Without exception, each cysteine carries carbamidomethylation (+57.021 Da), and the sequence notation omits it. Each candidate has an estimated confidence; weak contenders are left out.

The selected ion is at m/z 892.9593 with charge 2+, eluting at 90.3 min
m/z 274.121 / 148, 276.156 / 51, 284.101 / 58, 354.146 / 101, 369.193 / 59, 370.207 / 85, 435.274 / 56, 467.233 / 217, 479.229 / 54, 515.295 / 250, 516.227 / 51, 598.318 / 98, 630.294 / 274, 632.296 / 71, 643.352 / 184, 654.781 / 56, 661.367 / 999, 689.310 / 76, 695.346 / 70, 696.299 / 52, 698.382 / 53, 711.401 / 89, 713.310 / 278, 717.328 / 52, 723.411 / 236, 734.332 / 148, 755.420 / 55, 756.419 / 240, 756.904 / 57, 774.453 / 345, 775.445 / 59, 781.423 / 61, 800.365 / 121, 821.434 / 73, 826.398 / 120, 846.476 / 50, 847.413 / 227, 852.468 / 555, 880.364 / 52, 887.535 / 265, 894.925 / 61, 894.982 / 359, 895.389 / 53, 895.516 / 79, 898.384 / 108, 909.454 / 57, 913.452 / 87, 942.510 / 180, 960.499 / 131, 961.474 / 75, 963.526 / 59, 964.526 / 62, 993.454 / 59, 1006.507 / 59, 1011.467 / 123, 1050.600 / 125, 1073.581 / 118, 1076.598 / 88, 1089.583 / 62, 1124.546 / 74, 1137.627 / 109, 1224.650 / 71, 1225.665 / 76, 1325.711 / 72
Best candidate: LCWTSSYLLPEFIR
Chance of being right: 0.99
Mods: only the fixed ones | Calculated mass: 1783.8967 Da | Cleavages seen: 9 of 13 | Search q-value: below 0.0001 | Neutral mass: 1783.904 Da | Residues whose order the peaks leave open: L1-C2, P10-E11, F12-R14
Peak identities: 435.27 y3 +FIR, 661.37 y5 +PE, 774.45 y6 +L, 887.54 y7 +L, 1050.60 y8 +Y, 1137.63 y9 +S, 1224.65 y10 +S, 1325.71 y11 +T, 274.12 b2 +LC, 898.38 b7, 1011.47 b8 +L, 1124.55 b9 +L, 643.35 y5-H2O, 880.36 b7-H2O, 993.45 b8-H2O

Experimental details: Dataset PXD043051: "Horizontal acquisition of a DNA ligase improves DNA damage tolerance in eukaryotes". The sample was sourced from Adineta vaga. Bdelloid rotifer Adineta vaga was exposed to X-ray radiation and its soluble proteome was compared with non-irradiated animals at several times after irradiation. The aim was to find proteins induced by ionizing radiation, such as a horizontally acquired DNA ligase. Conditions of this sample: material: whole animal soluble protein extract. Digestion of the proteins employed trypsin. Instrument | timsTOF Pro.